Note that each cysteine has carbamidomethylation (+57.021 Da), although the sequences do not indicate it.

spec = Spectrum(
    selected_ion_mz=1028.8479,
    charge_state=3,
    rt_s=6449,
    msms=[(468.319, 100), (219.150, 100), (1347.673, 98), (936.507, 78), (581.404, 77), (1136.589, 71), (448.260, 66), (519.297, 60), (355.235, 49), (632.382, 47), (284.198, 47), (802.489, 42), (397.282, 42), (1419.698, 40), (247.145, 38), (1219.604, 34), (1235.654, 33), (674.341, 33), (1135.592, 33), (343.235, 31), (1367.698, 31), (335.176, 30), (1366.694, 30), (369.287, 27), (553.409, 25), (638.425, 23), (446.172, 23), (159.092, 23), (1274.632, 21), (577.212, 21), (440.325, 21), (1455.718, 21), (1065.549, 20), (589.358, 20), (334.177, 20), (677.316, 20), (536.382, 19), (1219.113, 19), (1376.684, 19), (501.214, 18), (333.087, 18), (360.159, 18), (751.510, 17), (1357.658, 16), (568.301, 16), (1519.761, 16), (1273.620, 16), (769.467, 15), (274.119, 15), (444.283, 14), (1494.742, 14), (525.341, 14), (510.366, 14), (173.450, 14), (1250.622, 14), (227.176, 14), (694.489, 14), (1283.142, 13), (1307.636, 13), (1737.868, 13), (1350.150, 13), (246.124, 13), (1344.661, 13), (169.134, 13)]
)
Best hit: FVSWQSGDRITLEAFPDYWRGETPVK (0.90)
Modifications: none; Chemical formula: C143H206N36O41; Monoisotopic mass: 3083.5141 Da; Error: +2.5 ppm; Bond coverage: 11 of 25
Assignments:
m/z 159.092: immonium W
m/z 219.150: a2
m/z 247.145: b2
m/z 334.177: b3
m/z 343.235: y3
m/z 360.159: internal-FPD
m/z 444.283: y4
m/z 568.301: y9++
m/z 674.341: y11++
m/z 1135.592: y9
m/z 1219.113: y21++
m/z 1219.604: y21++ 13C
m/z 1250.622: y10
m/z 1274.632: y22-NH3++
m/z 1283.142: y22++
m/z 1347.673: y11
m/z 1419.698: y24++
m/z 1494.742: y12
m/z 1519.761: b13
m/z 1737.868: b15
Looks chimeric with: LGCDMLMVAEPSYSLELK, charge 2, m/z 1028.49; its peaks: b4 446.172, b5 577.212, y5 589.358, y8 936.507, y9 1065.549, y10 1136.589, y11 1235.654, y12 1366.694

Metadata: The sample originates from Fusobacterium nucleatum subsp. nucleatum ATCC 23726. Sample details: strain: ATCC 23726; material: cells; genome: NZ_CP028109.1. Peptides were produced with trypsin as the protease. Instrument: Orbitrap Fusion, HCD.